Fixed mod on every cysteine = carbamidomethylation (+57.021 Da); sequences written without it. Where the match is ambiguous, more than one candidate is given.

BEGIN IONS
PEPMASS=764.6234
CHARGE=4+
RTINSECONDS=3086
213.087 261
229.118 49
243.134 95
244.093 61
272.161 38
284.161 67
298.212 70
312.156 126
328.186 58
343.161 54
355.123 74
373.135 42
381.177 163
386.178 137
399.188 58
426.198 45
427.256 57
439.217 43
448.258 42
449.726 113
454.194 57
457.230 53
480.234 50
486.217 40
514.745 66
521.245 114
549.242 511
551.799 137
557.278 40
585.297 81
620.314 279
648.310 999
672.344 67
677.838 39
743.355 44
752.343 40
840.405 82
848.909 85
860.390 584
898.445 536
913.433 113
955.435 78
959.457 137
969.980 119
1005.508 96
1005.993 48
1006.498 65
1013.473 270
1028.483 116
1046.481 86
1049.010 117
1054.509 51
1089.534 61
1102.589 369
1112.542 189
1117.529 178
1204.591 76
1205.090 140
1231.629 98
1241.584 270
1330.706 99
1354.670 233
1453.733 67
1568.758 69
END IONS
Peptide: RDNYVPDVSALEQDVIEVDPESHGMLK - secure
PTMs: none
Formula: C131H207N35O47S
Cleavages seen: 18 of 26
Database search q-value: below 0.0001
Neutral mass: 3054.464 Da
Peak labels: 213.087 -> int(PD), 229.118 -> int(EV), 243.134 -> int(LE), 244.093 -> int(QD), 272.161 -> int(SAL), 312.156 -> int(VPD), 328.186 -> int(DVI), 343.161 -> int(QDV), 355.123 -> int(EQD-18), 373.135 -> int(EQD), 386.178 -> b3, 399.188 -> int(PDVS), 448.258 -> y4, 449.726 -> y8^2, 457.230 -> int(DVIE), 480.234 -> b8^2, 486.217 -> int(LEQD), 514.745 -> b9-18^2, 521.245 -> a4, 549.242 -> b4, 620.314 -> a5, 648.310 -> b5, 672.344 -> y6, 677.838 -> y12^2, 840.405 -> y15-17^2, 848.909 -> y15^2, 860.390 -> b7, 898.445 -> y8, 913.433 -> y16^2, 959.457 -> b8, 969.980 -> y17^2, 1013.473 -> y9, 1028.483 -> b9-18, 1046.481 -> b9, 1049.010 -> y19^2, 1089.534 -> y20-18^2, 1112.542 -> y10, 1117.529 -> b10, 1204.591 -> y22^2, 1205.090 -> y22^2 M+1, 1241.584 -> y11, 1354.670 -> y12, 1453.733 -> y13, 1568.758 -> y14
Probable co-eluting peptide: VVVEPLELAQEFR (2+), giving 298.212 -> b3, 427.256 -> b4, 1102.589 -> y9, 1231.629 -> y10, 1330.706 -> y11

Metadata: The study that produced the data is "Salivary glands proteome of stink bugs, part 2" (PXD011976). The sample derives from Nezara viridula. Experimental condition: material: salivary glands; sex and stage: mature female; extract: soluble protein extract, trypsin digest. The sample was digested using trypsin. What were the spectra measured on? Q Exactive Plus.